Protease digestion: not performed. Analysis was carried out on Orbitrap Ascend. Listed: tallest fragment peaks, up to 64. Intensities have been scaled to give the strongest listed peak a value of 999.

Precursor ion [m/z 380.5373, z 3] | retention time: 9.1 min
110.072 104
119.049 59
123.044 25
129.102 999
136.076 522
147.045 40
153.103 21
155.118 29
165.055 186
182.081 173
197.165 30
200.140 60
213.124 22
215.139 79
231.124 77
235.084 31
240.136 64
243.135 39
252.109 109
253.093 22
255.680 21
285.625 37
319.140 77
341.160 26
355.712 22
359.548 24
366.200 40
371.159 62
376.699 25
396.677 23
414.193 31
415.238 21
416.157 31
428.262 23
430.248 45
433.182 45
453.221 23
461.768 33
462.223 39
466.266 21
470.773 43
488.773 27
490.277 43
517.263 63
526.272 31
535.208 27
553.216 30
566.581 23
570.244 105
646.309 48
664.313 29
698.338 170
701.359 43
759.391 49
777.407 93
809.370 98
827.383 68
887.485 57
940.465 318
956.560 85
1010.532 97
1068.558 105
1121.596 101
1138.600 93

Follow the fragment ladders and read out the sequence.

Precursor m/z = 380.5373, charge = 3+, neutral mass = 1138.590 Da.

With water plus a proton (19.018) as the starting point, the y ladder from the C-terminus reads:
y1 182.081: +163.063 = Y
y2 319.140: +137.059 = H
y3 433.182: +114.042 = N
y4 570.244: +137.062 = H
y5 698.338: +128.094 = K
y6 827.383: +129.045 = E
y7 940.465: +113.082 = L/I
y8 1068.558: +128.093 = K
Taking the last y ion from MH+ leaves 71.04 = A

Record: peptide AKIEKHNHY, matched; mass 1138.588 Da, calculated. Note that the steps do not separate L from I.

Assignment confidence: 0.99
What each peak is:
Imm-H: 110.072
Imm-Y: 136.076
y1: 182.081
b2: 200.140
b4-NH3(2+): 213.124
int. IE-CO: 215.139
int. IE: 243.135
int. HN: 252.109
y4(2+): 285.625
y2: 319.140
y5-NH3(2+): 341.160
y6(2+): 414.193
y3-NH3: 416.157
y3: 433.182
y7-NH3(2+): 462.223
int. KHNH: 517.263
y8-NH3(2+): 526.272
y4-NH3: 553.216
y4: 570.244
y5: 698.338
y6-H2O: 809.370
y6: 827.383
y7: 940.465
y8: 1068.558